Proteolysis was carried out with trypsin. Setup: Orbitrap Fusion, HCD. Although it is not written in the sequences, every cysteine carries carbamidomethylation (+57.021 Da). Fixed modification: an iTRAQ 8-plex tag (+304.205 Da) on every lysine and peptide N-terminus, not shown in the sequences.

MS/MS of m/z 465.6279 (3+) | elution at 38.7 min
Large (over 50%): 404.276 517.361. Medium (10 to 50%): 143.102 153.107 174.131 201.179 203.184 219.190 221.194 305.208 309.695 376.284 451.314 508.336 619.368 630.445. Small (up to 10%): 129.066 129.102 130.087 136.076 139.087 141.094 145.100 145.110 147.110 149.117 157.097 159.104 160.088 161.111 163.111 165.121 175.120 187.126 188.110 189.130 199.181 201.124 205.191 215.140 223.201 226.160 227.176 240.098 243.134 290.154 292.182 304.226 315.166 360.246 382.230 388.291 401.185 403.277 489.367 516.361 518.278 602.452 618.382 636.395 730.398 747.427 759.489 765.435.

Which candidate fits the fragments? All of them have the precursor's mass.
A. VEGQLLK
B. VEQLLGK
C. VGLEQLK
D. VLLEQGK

Choice D (VLLEQGK). b and y ion matches: 4 for A, 4 for B, 3 for C and 9 for D.

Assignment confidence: 0.99
Assignments:
ion	m/z
internal LE-28	215.140
y1^2+	226.160
internal LE	243.134
whole tag	305.208
a1	376.284
b1	404.276
y1	451.314
a2	489.367
y2	508.336
b2	517.361
a3	602.452
y3-18	618.382
y3-17	619.368
b3	630.445
y3	636.395
y4-18	747.427
b4	759.489
y4	765.435